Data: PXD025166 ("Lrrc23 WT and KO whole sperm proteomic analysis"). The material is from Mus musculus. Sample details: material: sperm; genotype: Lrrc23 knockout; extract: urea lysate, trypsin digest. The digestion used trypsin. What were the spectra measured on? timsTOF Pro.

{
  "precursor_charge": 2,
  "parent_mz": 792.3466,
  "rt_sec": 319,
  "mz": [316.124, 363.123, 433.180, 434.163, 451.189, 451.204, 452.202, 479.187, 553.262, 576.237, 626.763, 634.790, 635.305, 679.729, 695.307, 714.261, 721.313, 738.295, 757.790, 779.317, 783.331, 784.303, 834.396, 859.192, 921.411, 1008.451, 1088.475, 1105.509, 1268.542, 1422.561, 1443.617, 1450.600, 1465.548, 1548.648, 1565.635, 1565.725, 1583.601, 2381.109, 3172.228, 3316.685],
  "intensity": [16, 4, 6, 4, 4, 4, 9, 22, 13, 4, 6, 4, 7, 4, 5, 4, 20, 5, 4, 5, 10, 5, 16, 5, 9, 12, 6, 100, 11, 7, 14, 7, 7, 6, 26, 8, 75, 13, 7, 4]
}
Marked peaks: y6 = 721.313; y7 +L = 834.396; y8 +S = 921.411; y9 +S = 1008.451; y10 +P = 1105.509; y10^2 = 553.262; y11^2 +Y = 634.790; b3 +(cam)-SGN = 316.124; b4 +Y = 479.187; b5 +P = 576.237; y10-17 = 1088.475; a4 = 451.189; precursor-18^2 = 783.331
First choice: (cam)-SGNYPSSLSNETDR
Match probability: 0.40
Lower-ranked matches: anything else, probability 0.60
Neutral mass: 1582.679 Da